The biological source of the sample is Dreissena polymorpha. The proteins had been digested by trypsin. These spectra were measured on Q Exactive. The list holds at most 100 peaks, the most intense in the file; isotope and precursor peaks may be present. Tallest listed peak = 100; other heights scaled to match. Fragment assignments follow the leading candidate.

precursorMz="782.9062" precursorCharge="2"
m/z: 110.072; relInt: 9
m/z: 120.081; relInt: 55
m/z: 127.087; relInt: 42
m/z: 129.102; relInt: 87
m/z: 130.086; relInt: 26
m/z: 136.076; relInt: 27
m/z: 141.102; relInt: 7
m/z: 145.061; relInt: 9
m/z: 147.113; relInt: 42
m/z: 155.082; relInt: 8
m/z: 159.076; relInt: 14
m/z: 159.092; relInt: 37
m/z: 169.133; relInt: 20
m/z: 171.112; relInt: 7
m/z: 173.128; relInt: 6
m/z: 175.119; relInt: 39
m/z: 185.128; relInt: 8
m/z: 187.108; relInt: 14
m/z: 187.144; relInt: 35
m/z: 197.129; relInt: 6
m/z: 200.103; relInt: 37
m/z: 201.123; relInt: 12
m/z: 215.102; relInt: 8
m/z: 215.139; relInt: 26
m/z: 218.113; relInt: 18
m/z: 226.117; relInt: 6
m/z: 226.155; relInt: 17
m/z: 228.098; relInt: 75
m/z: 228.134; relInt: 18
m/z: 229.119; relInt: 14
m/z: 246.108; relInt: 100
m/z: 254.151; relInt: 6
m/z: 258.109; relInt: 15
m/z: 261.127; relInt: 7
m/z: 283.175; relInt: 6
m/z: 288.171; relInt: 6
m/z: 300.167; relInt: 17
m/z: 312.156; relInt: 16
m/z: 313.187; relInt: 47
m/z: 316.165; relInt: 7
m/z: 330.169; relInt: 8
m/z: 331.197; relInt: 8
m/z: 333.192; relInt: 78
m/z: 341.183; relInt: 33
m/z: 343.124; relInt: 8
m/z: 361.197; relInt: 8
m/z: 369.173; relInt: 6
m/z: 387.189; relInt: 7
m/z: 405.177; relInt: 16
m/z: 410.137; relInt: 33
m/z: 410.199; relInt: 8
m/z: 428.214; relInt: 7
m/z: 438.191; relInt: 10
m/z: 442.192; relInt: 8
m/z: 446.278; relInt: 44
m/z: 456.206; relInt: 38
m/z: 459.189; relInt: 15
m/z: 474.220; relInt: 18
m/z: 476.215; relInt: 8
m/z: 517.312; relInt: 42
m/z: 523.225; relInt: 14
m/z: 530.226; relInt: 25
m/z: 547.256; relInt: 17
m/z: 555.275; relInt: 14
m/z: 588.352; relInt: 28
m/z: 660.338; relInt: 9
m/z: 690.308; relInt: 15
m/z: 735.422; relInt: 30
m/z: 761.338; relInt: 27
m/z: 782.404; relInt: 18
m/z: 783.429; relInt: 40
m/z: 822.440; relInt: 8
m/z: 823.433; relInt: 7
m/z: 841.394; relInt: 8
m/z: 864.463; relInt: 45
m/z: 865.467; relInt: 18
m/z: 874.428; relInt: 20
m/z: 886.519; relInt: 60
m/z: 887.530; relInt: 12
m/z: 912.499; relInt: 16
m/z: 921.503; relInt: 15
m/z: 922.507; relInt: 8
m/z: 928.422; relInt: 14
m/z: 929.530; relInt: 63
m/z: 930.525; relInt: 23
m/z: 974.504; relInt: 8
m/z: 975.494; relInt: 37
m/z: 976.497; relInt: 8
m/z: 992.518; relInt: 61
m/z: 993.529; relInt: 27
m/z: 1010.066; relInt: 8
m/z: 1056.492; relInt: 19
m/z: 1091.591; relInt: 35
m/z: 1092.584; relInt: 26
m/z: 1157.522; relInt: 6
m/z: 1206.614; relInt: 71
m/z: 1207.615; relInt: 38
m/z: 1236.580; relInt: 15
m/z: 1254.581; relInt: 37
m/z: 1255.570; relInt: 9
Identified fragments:
  147.113 y1+ +K
  333.192 y2+ +W
  446.278 y3+ +L
  517.312 y4+ +A
  588.352 y5+ +A
  735.422 y6+ +F
  864.463 y7+ +E
  992.518 y8+ +Q
  1091.591 y9+ +V
  1206.614 y10+ +D
  145.061 b2+ +SG
  246.108 b3+ +T
  474.220 b5+ +ID
  129.102 y1-H2O+
  130.086 y1-NH3+
  316.165 y2-NH3+
  974.504 y8-H2O+
  975.494 y8-NH3+
  228.098 b3-H2O+
  341.183 b4-H2O+
  456.206 b5-H2O+
  555.275 b6-H2O+
  218.113 a3+
  159.076 GT internal
  185.128 AL internal
  187.108 DV-CO internal
  187.144 TI-CO internal
  197.129 TI-H2O internal
  201.123 ID-CO internal
  215.102 DV internal
  215.139 TI internal
  228.134 VQ internal
  229.119 ID internal
  258.109 QE internal
  312.156 TID-H2O internal
  330.169 TID internal
  387.189 GTID internal
  405.177 QEF internal
  476.215 QEFA internal
  120.081 F immonium
  159.092 W immonium
  865.467 y7+ iso1
  976.497 y8-NH3+ iso1
  993.529 y8+ iso1
  1207.615 y10+ iso1
Possible peptides:
  SGTIDVQEFAALWK | confident, 99%
Modified residues: none
Chemical formula: C72H109N17O22
Monoisotopic mass: 1563.7933 Da
Precursor error: +2.9 ppm
Share of listed intensity explained: 58%
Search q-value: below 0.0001
Source protein: Peflin (DPMN_024587, A0A9D4LMS8)
Position in protein: 182-195
Order taken from the database: S1-G2